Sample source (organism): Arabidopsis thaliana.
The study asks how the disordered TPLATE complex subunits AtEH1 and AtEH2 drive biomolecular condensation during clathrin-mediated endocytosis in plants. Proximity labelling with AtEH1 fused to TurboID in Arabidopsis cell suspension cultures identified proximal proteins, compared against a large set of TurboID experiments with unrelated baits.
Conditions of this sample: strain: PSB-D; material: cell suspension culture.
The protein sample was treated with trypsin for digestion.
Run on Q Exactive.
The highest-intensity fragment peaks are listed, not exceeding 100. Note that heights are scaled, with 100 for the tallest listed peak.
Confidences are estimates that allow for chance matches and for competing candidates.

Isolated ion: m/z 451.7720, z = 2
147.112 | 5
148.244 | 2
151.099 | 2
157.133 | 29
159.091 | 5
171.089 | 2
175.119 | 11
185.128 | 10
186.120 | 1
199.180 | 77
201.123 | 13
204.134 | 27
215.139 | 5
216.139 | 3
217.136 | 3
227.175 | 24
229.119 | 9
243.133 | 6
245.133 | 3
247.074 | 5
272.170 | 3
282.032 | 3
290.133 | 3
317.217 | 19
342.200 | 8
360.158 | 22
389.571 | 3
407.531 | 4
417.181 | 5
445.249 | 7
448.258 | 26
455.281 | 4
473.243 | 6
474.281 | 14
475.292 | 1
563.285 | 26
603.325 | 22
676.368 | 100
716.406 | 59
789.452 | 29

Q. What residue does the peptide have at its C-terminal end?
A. That is lysine (K).

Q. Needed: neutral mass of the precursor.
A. M = (m/z − 1.00728) × 2 = 901.529 Da.

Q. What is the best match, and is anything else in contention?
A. LLLDMLGK
Confidence in the match: 0.99

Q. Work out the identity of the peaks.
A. 676.37 is y6 | 199.18 is a2 | 789.45 is y7 | 204.13 is y2 | 448.26 is y4 | 563.29 is y5 | 227.18 is b2 | 360.16 is int LDM | 317.22 is y3 | 201.12 is int LD-CO | 229.12 is int LD | 342.20 is int LLD | 473.24 is int LLDM | 417.18 is int DMLG | 147.11 is y1 | 247.07 is int DM | 455.28 is b4 | 245.13 is int ML | 217.14 is int ML-CO

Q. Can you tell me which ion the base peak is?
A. The identity of the m/z 676.368 peak is y6: the last 6 residues (LDMLGK), charge 1+.

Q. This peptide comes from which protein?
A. Mediator of RNA polymerase II transcription subunit 16 (MED16, F4JGZ1), residues 756 to 763 (shared; other genes: 3).